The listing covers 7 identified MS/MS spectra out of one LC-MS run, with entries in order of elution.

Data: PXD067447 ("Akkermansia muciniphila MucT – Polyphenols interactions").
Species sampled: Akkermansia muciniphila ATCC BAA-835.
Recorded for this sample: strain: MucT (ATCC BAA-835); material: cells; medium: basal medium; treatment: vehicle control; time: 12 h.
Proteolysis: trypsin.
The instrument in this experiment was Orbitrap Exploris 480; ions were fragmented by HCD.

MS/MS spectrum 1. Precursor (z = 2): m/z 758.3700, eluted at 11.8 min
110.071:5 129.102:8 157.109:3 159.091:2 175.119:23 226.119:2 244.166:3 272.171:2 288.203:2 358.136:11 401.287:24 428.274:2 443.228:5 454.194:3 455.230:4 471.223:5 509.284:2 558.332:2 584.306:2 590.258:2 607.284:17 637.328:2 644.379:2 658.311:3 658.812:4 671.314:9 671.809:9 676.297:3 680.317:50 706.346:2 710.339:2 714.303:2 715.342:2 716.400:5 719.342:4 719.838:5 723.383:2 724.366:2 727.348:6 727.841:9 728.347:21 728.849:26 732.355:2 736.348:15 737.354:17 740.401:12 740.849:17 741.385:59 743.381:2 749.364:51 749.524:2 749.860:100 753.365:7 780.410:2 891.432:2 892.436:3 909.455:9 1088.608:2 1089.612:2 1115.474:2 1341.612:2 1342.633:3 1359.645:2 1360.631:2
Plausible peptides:
#1 RTSFDEYRTQGR, 90%
Assigned peaks:
110.071 5 ?
129.102 8 ?
157.109 3 y1-H2O
159.091 2 ?
175.119 23 y1
226.119 2 ?
244.166 3 ?
272.171 2 ?
288.203 2 ?
358.136 11 ?
401.287 24 ?
428.274 2 ?
443.228 5 ?
454.194 3 ?
455.230 4 y7(2+)
471.223 5 ?
509.284 2 ?
558.332 2 ?
584.306 2 ?
590.258 2 b5-NH3
607.284 17 b5
637.328 2 ?
644.379 2 ?
658.311 3 ?
658.812 4 ?
671.314 9 b11(2+)
671.809 9 y11-NH3(2+)
676.297 3 ?
680.317 50 y11(2+)
706.346 2 ?
710.339 2 ?
714.303 2 ?
715.342 2 ?
716.400 5 ?
719.342 4 ?
719.838 5 ?
723.383 2 ?
724.366 2 ?
727.348 6 ?
727.841 9 ?
728.347 21 ?
728.849 26 ?
732.355 2 ?
736.348 15 ?
737.354 17 ?
740.401 12 ?
740.849 17 ?
741.385 59 ?
743.381 2 ?
749.364 51 prec-H2O(2+)
749.524 2 ?
749.860 100 prec-NH3(2+)
753.365 7 ?
780.410 2 y6
891.432 2 y7-H2O
892.436 3 y7-NH3
909.455 9 y7
1088.608 2 ?
1089.612 2 ?
1115.474 2 ?
1341.612 2 b11
1342.633 3 ?
1359.645 2 y11
1360.631 2 ?

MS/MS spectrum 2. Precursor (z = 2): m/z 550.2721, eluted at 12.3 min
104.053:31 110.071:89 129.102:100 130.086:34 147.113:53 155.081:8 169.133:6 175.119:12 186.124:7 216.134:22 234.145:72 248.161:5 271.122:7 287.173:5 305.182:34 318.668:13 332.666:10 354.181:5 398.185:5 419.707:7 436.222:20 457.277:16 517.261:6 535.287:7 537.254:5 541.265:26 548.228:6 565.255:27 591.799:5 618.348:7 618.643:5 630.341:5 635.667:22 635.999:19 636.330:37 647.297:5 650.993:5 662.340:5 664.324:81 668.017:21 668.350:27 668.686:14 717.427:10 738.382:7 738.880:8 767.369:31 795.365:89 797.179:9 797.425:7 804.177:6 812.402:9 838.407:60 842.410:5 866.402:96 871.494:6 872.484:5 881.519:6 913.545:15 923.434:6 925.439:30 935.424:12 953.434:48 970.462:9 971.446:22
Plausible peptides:
#1 MRNYVMASK, 99%
Assigned peaks:
104.053 31 immonium M
110.071 89 ?
129.102 100 y1-H2O
130.086 34 y1-NH3
147.113 53 y1
155.081 8 ?
169.133 6 ?
175.119 12 ?
186.124 7 ?
216.134 22 y2-H2O
234.145 72 y2
248.161 5 ?
271.122 7 b2-NH3
287.173 5 y3-H2O
305.182 34 y3
318.668 13 ?
332.666 10 b5(2+)
354.181 5 ?
398.185 5 b6(2+)
419.707 7 ?
436.222 20 y4
457.277 16 ?
517.261 6 ?
535.287 7 y5
537.254 5 ?
541.265 26 prec-H2O(2+)
548.228 6 b4-NH3
565.255 27 b4
591.799 5 ?
618.348 7 ?
618.643 5 ?
630.341 5 ?
635.667 22 ?
635.999 19 ?
636.330 37 a5
647.297 5 b5-NH3
650.993 5 ?
662.340 5 ?
664.324 81 b5
668.017 21 ?
668.350 27 ?
668.686 14 ?
717.427 10 ?
738.382 7 ?
738.880 8 ?
767.369 31 a6
795.365 89 b6
797.179 9 ?
797.425 7 ?
804.177 6 ?
812.402 9 y7
838.407 60 a7
842.410 5 ?
866.402 96 b7
871.494 6 ?
872.484 5 ?
881.519 6 ?
913.545 15 ?
923.434 6 ?
925.439 30 a8
935.424 12 b8-H2O
953.434 48 b8
970.462 9 ?
971.446 22 ?

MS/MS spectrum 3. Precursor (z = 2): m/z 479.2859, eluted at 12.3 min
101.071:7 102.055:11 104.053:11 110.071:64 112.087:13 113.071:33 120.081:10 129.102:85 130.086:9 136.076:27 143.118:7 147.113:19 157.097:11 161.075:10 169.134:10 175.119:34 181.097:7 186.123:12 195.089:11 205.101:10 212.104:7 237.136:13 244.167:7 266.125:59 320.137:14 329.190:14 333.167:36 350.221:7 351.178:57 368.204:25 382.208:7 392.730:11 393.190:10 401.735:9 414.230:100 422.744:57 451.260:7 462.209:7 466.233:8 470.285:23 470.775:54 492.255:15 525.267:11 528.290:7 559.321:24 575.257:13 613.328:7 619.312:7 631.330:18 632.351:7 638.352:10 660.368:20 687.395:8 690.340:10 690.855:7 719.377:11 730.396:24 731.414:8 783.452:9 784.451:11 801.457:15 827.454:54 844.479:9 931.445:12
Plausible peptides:
#1 IPVRYGPR, 95%
Assigned peaks:
101.071 7 ?
102.055 11 ?
104.053 11 ?
110.071 64 ?
112.087 13 immonium R-NH3
113.071 33 ?
120.081 10 ?
129.102 85 ?
130.086 9 ?
136.076 27 immonium Y
143.118 7 ?
147.113 19 ?
157.097 11 ?
161.075 10 ?
169.134 10 ?
175.119 34 y1
181.097 7 ?
186.123 12 ?
195.089 11 ?
205.101 10 ?
212.104 7 ?
237.136 13 ?
244.167 7 ?
266.125 59 ?
320.137 14 ?
329.190 14 y3
333.167 36 ?
350.221 7 ?
351.178 57 ?
368.204 25 ?
382.208 7 ?
392.730 11 ?
393.190 10 ?
401.735 9 ?
414.230 100 y7-NH3(2+)
422.744 57 y7(2+)
451.260 7 ?
462.209 7 ?
466.233 8 ?
470.285 23 ?
470.775 54 prec-NH3(2+)
492.255 15 y4
525.267 11 ?
528.290 7 ?
559.321 24 ?
575.257 13 ?
613.328 7 ?
619.312 7 ?
631.330 18 y5-NH3
632.351 7 ?
638.352 10 ?
660.368 20 ?
687.395 8 ?
690.340 10 ?
690.855 7 ?
719.377 11 ?
730.396 24 y6-NH3
731.414 8 ?
783.452 9 b7
784.451 11 ?
801.457 15 ?
827.454 54 y7-NH3
844.479 9 y7
931.445 12 ?

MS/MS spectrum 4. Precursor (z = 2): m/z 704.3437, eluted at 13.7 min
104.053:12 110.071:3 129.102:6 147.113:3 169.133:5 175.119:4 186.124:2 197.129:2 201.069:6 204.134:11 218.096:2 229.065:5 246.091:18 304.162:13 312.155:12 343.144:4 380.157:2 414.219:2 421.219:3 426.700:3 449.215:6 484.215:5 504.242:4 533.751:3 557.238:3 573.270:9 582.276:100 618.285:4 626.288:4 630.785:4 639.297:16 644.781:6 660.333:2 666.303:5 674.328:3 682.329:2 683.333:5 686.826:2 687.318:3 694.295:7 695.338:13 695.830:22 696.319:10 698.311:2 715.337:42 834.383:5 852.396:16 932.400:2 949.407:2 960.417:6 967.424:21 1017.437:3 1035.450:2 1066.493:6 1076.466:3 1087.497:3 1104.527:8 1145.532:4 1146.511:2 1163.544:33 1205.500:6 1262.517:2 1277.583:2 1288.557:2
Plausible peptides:
#1 RRAFETPMDER, 90%
Assigned peaks:
104.053 12 immonium M
110.071 3 ?
129.102 6 ?
147.113 3 ?
169.133 5 ?
175.119 4 y1
186.124 2 ?
197.129 2 ?
201.069 6 ?
204.134 11 ?
218.096 2 ?
229.065 5 ?
246.091 18 ?
304.162 13 y2
312.155 12 ?
343.144 4 ?
380.157 2 ?
414.219 2 ?
421.219 3 b7-NH3(2+)
426.700 3 ?
449.215 6 ?
484.215 5 ?
504.242 4 ?
533.751 3 ?
557.238 3 ?
573.270 9 ?
582.276 100 ?
618.285 4 ?
626.288 4 y10(2+)
630.785 4 ?
639.297 16 ?
644.781 6 ?
660.333 2 ?
666.303 5 ?
674.328 3 ?
682.329 2 ?
683.333 5 ?
686.826 2 ?
687.318 3 ?
694.295 7 ?
695.338 13 prec-H2O(2+)
695.830 22 prec-NH3(2+)
696.319 10 ?
698.311 2 ?
715.337 42 ?
834.383 5 ?
852.396 16 ?
932.400 2 ?
949.407 2 ?
960.417 6 ?
967.424 21 ?
1017.437 3 ?
1035.450 2 ?
1066.493 6 ?
1076.466 3 ?
1087.497 3 b9-NH3
1104.527 8 b9
1145.532 4 ?
1146.511 2 ?
1163.544 33 ?
1205.500 6 ?
1262.517 2 ?
1277.583 2 ?
1288.557 2 ?

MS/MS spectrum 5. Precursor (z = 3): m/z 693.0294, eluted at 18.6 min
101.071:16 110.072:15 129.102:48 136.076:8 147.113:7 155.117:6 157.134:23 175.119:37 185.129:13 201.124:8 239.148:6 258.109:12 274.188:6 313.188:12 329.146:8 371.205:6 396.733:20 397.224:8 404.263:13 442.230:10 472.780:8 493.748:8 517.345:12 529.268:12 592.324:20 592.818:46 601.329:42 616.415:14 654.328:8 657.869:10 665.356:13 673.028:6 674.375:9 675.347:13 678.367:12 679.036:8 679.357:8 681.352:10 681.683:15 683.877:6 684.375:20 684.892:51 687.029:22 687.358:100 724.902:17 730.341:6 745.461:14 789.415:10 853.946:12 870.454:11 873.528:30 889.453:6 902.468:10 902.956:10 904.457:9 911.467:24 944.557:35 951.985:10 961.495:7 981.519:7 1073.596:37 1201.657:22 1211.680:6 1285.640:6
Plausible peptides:
#1 VRDEETGKAAVEQIGRYR, 99%
Assigned peaks:
101.071 16 immonium Q
110.072 15 ?
129.102 48 ?
136.076 8 immonium Y
147.113 7 ?
155.117 6 ?
157.134 23 ?
175.119 37 y1
185.129 13 ?
201.124 8 ?
239.148 6 b2-NH3
258.109 12 ?
274.188 6 ?
313.188 12 ?
329.146 8 ?
371.205 6 b3
396.733 20 y6(2+)
397.224 8 ?
404.263 13 ?
442.230 10 ?
472.780 8 ?
493.748 8 b9(2+)
517.345 12 ?
529.268 12 b10(2+)
592.324 20 ?
592.818 46 ?
601.329 42 ?
616.415 14 ?
654.328 8 ?
657.869 10 ?
665.356 13 ?
673.028 6 ?
674.375 9 y12(2+)
675.347 13 ?
678.367 12 ?
679.036 8 ?
679.357 8 ?
681.352 10 ?
681.683 15 ?
683.877 6 ?
684.375 20 ?
684.892 51 ?
687.029 22 prec-H2O(3+)
687.358 100 prec-NH3(3+)
724.902 17 y13(2+)
730.341 6 b6
745.461 14 ?
789.415 10 y14(2+)
853.946 12 y15(2+)
870.454 11 b16(2+)
873.528 30 ?
889.453 6 ?
902.468 10 y16-H2O(2+)
902.956 10 y16-NH3(2+)
904.457 9 y7-NH3
911.467 24 y16(2+)
944.557 35 ?
951.985 10 b17(2+)
961.495 7 ?
981.519 7 ?
1073.596 37 y9-H2O
1201.657 22 ?
1211.680 6 ?
1285.640 6 b12

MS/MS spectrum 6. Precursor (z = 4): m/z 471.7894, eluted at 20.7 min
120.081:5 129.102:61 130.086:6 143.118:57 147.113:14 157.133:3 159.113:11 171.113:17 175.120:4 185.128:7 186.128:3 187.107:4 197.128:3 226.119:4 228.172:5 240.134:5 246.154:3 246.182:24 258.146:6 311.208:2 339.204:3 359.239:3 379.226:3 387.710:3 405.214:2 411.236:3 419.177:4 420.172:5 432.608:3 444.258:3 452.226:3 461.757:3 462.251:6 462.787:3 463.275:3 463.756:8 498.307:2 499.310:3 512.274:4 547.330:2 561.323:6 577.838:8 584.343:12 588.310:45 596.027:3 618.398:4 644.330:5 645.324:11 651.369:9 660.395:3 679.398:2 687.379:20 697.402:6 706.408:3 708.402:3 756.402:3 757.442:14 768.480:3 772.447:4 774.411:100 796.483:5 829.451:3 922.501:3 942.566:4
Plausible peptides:
#1 VKIKFTPQGKPVVTDVK, 99%
Assigned peaks:
120.081 5 immonium F
129.102 61 y1-H2O
130.086 6 y1-NH3
143.118 57 ?
147.113 14 y1
157.133 3 ?
159.113 11 ?
171.113 17 ?
175.120 4 ?
185.128 7 ?
186.128 3 ?
187.107 4 ?
197.128 3 ?
226.119 4 ?
228.172 5 b2
240.134 5 ?
246.154 3 ?
246.182 24 y2
258.146 6 ?
311.208 2 ?
339.204 3 ?
359.239 3 b6(2+)
379.226 3 y7(2+)
387.710 3 ?
405.214 2 ?
411.236 3 ?
419.177 4 ?
420.172 5 ?
432.608 3 ?
444.258 3 ?
452.226 3 ?
461.757 3 ?
462.251 6 y4
462.787 3 b8-H2O(2+)
463.275 3 b8-NH3(2+)
463.756 8 ?
498.307 2 ?
499.310 3 ?
512.274 4 ?
547.330 2 ?
561.323 6 y5
577.838 8 ?
584.343 12 y11(2+)
588.310 45 ?
596.027 3 ?
618.398 4 ?
644.330 5 ?
645.324 11 ?
651.369 9 ?
660.395 3 y6
679.398 2 ?
687.379 20 ?
697.402 6 ?
706.408 3 ?
708.402 3 y13(2+)
756.402 3 ?
757.442 14 y7
768.480 3 ?
772.447 4 y14(2+)
774.411 100 ?
796.483 5 ?
829.451 3 ?
922.501 3 ?
942.566 4 b8
Likely co-fragmented peptide: GISVDNIAR [z=2] - 171.11 b2 | 175.12 y1 | 246.15 y2 | 258.15 b3 | 588.31 y5 | 687.38 y6 | 774.41 y7

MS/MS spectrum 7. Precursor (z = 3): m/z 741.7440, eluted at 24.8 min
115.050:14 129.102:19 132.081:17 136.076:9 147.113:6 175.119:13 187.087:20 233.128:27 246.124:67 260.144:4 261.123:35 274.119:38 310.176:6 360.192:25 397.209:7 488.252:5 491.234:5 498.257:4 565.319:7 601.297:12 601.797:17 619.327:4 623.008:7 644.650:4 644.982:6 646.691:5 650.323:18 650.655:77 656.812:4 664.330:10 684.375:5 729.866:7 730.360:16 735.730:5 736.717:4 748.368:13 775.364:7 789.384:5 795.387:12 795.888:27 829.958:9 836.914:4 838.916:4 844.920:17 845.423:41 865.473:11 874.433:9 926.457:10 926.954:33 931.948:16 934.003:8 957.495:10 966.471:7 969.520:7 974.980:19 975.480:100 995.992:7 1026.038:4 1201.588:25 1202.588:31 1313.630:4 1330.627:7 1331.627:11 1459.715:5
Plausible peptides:
#1 TAIAHAWLTEGSGRITINRR, 90%
Assigned peaks:
115.050 14 ?
129.102 19 ?
132.081 17 ?
136.076 9 ?
147.113 6 ?
175.119 13 y1
187.087 20 ?
233.128 27 ?
246.124 67 ?
260.144 4 ?
261.123 35 ?
274.119 38 ?
310.176 6 ?
360.192 25 ?
397.209 7 ?
488.252 5 ?
491.234 5 ?
498.257 4 ?
565.319 7 b6
601.297 12 ?
601.797 17 ?
619.327 4 ?
623.008 7 ?
644.650 4 ?
644.982 6 ?
646.691 5 ?
650.323 18 ?
650.655 77 ?
656.812 4 ?
664.330 10 ?
684.375 5 y18(3+)
729.866 7 ?
730.360 16 ?
735.730 5 prec-H2O(3+)
736.717 4 ?
748.368 13 ?
775.364 7 ?
789.384 5 ?
795.387 12 ?
795.888 27 ?
829.958 9 y14(2+)
836.914 4 ?
838.916 4 ?
844.920 17 ?
845.423 41 ?
865.473 11 y15(2+)
874.433 9 ?
926.457 10 ?
926.954 33 ?
931.948 16 ?
934.003 8 y16(2+)
957.495 10 ?
966.471 7 ?
969.520 7 y17(2+)
974.980 19 ?
975.480 100 ?
995.992 7 ?
1026.038 4 ?
1201.588 25 ?
1202.588 31 ?
1313.630 4 ?
1330.627 7 ?
1331.627 11 ?
1459.715 5 ?
Likely co-fragmented peptide: SWPYVMKEPSNKNYTSYK [z=3] - 147.11 y1 | 274.12 b2 | 310.18 y2 | 397.21 y3 | 498.26 y4 | 775.36 y6 | 1201.59 y10 | 1330.63 y11